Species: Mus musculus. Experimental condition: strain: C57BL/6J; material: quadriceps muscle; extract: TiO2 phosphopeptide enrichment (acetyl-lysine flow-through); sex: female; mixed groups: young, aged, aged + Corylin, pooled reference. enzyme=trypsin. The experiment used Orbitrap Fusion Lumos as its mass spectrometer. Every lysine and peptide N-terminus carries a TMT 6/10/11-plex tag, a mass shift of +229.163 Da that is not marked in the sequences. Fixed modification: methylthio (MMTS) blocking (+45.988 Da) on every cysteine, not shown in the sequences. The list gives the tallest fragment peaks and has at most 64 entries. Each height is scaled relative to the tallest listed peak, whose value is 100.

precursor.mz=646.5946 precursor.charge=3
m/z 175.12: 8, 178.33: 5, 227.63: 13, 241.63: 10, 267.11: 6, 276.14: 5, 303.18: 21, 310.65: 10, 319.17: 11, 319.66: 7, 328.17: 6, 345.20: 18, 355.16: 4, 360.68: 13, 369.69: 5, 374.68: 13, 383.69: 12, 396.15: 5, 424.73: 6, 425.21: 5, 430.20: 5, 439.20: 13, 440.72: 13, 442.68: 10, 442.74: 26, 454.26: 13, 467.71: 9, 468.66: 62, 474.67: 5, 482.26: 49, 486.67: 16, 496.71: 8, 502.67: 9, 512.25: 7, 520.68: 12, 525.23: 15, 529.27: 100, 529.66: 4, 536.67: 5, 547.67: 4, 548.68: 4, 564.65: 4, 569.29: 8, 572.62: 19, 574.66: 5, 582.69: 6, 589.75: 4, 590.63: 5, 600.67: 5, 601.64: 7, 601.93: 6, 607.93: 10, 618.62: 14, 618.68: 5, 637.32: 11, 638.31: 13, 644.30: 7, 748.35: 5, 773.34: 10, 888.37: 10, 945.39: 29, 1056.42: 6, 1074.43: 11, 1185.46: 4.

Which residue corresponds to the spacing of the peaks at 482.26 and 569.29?
The residue matching the gap of 87.03 is serine (S), residue mass 87.03.

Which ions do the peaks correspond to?
175.12 is y1 +R, 303.18 is y2 +Q, 529.27 is y4 +PE, 644.30 is y5 +D, 773.34 is y6 +E, 888.37 is y7 +D, 945.39 is y8 +G, 1074.43 is y9 +E, 345.20 is b1 +D, 482.26 is b2 +H, 241.63 is b2++, 569.29 is b3 +S, 512.25 is y4-NH3, 1056.42 is y9-H2O, 1185.46 is y10-NH3, 276.14 is b3-H2O++, 638.31 is b4-H3PO4, 319.66 is b4-H3PO4++, 383.69 is b5-H3PO4++, 454.26 is a2, 355.16 is PEQ internal

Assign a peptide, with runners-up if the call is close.
- DHSS(ph)QEGDEDPEQR: probable
- DHS(ph)SQEGDEDPEQR: outside chance
Positional isomers that this scan does not fully resolve.

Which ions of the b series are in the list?
b1, b2 and b3.

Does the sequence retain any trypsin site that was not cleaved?
No.

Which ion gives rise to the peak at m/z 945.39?
The peak at m/z 945.39 belongs to y8, i.e. the last 8 residues (GDEDPEQR), charge 1+.

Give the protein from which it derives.
Histidine-rich calcium-binding protein (Hrc, Q9WVE4), residues 525 to 538.